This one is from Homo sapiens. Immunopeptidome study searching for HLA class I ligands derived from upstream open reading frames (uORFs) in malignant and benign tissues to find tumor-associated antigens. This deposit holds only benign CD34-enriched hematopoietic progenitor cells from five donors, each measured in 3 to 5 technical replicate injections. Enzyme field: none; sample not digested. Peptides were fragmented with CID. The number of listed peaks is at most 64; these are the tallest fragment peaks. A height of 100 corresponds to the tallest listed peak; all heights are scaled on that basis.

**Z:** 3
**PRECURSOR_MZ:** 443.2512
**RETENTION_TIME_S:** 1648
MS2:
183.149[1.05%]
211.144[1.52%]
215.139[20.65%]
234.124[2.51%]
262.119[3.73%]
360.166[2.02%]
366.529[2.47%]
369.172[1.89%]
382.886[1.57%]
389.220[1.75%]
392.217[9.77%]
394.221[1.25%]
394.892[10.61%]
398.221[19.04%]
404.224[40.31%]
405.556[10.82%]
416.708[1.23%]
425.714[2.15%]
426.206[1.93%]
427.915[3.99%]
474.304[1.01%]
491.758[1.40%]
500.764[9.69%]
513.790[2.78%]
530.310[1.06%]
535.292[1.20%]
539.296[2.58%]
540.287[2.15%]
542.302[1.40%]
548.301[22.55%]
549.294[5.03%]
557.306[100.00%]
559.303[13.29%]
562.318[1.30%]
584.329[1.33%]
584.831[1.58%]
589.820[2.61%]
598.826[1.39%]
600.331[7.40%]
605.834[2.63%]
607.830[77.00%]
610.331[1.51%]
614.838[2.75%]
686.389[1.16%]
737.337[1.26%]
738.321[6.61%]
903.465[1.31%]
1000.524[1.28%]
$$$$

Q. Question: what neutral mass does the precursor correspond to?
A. The m/z less the proton mass (1.00728), all multiplied by 3, is 1326.732 Da.

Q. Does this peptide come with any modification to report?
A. The answer is no.

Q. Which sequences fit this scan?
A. {"IPYRPKPSSSPV": "99%"}

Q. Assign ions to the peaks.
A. b10^2 (557.306), y11^2 (607.830), b10-18^2 (548.301), y2 (215.139), y10^2 (559.303), y11^3 (405.556), b9^2 (513.790), b11^2 (605.834), b2 (211.144), b5-17 (610.331), y11-18^2 (598.826), b4 (530.310), a2 (183.149)